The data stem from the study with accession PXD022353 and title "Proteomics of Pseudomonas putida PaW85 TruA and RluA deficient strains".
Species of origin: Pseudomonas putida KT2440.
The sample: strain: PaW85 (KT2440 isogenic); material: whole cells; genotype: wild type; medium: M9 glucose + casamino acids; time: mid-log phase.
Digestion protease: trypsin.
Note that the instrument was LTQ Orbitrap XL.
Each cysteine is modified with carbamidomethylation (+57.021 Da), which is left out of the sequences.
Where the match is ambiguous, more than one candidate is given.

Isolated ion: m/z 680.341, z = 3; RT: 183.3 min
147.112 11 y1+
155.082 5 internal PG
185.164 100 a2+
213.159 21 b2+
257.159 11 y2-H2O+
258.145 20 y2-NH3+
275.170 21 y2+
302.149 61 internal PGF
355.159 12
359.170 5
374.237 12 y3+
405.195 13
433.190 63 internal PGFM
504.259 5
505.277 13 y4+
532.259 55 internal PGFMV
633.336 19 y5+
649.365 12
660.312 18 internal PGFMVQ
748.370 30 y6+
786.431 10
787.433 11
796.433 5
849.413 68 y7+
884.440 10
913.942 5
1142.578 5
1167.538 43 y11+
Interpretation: VIPGFMVQGGGFTDQMVQK [99%]
Calculated mass: 2038.0016 Da
Backbone bonds with an ion: 9 of 18
Residues whose order the peaks leave open: V1-I2, P3-Q8, G9-F12